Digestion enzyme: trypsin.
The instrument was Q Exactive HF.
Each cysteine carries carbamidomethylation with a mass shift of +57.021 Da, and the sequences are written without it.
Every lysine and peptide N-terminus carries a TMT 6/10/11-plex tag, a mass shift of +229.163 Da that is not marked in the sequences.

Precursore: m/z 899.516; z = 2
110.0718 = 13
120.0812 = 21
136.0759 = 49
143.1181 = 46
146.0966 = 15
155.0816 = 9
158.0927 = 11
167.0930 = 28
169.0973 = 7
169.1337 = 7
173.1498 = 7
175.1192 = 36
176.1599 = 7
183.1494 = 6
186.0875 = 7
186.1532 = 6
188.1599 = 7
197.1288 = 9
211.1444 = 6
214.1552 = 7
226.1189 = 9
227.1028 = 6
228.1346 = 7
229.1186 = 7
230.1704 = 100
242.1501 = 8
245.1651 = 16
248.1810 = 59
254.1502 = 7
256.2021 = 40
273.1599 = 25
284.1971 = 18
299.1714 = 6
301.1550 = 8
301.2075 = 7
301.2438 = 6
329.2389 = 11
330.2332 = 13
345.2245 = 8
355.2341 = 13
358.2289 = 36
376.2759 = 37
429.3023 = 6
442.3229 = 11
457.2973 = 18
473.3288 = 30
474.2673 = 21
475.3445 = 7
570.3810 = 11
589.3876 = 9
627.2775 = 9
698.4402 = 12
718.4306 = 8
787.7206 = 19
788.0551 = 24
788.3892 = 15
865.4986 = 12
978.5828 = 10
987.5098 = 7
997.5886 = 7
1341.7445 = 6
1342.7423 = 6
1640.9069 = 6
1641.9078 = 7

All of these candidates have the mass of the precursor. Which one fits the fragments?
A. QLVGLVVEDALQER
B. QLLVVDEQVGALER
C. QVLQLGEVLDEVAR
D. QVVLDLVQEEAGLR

Select C (QVLQLGEVLDEVAR).

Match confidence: very strong
Peak annotations:
intact tag: 230.1704
b1: 358.2289
y1: 175.1192
y4: 474.2673
b2: 457.2973
a1: 330.2332
b4: 698.4402
b3: 570.3810
y1-NH3: 158.0927
y3: 345.2245
y9: 987.5098
b7: 997.5886
y12 isotope: 1342.7423
a2: 429.3023
y12: 1341.7445